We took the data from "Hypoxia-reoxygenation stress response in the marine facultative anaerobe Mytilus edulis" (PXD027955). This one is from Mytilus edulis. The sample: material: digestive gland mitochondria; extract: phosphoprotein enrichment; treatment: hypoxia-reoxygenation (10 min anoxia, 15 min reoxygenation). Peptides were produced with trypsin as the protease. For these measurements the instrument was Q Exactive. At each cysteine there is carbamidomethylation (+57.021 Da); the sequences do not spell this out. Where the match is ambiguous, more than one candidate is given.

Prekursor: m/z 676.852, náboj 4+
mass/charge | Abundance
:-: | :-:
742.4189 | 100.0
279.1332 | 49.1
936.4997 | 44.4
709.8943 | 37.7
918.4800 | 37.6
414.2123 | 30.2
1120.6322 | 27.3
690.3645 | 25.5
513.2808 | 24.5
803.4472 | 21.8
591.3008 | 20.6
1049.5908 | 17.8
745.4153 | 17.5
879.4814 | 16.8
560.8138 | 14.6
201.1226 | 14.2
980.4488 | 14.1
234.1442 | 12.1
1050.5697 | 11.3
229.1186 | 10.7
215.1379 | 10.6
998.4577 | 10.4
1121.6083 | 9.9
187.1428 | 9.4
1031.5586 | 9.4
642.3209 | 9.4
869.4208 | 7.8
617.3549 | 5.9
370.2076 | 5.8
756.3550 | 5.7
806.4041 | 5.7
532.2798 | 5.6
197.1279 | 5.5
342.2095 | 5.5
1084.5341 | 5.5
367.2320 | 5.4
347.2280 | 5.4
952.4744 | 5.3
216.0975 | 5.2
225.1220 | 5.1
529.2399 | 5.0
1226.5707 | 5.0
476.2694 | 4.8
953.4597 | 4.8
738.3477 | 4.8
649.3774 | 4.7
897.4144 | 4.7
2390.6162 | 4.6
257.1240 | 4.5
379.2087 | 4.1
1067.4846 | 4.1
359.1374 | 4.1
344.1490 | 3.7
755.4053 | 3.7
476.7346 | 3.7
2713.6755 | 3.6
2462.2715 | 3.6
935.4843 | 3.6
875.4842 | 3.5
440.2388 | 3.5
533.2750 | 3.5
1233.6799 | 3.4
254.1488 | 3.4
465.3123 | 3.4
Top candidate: ELGLNNDITNMAGGAIALGHPLAASGAR
Estimated confidence: 90%
Also possible: n/a
Modified residues: none
Formula: C114H190N36O38S
Theoretical neutral mass: 2703.3762 Da
Intensity explained: 55%
Cleavages seen: 13 of 27
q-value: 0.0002
Observed mass: 2703.379 Da
Residues the ladder does not order: E1-L2, G3-D7, T9-N10, G13-A15, P21-L22, A23-R28
Assigned peaks:
| m/z | ion |
|---|---|
| 201.12 | DI-CO internal |
| 215.14 | a2 |
| 216.10 | TN internal |
| 225.12 | b2-H2O |
| 229.12 | DI internal |
| 257.12 | AGGA internal |
| 379.21 | ALGH internal |
| 440.24 | y9++ |
| 532.28 | y6 |
| 560.81 | y12++ |
| 617.35 | y13++ |
| 709.89 | y16++ |
| 738.35 | b7-H2O |
| 742.42 | y8 |
| 745.42 | y17++ |
| 756.36 | b7 |
| 869.42 | b8 |
| 879.48 | y9 |
| 918.48 | y20++ |
| 936.50 | y10 |
| 952.47 | b9-H2O |
| 953.46 | b9-NH3 |
| 1031.56 | y11-H2O |
| 1049.59 | y11 |
| 1067.48 | b10-NH3 |
| 1084.53 | b10 |
| 1120.63 | y12 |
| 2462.27 | y26 |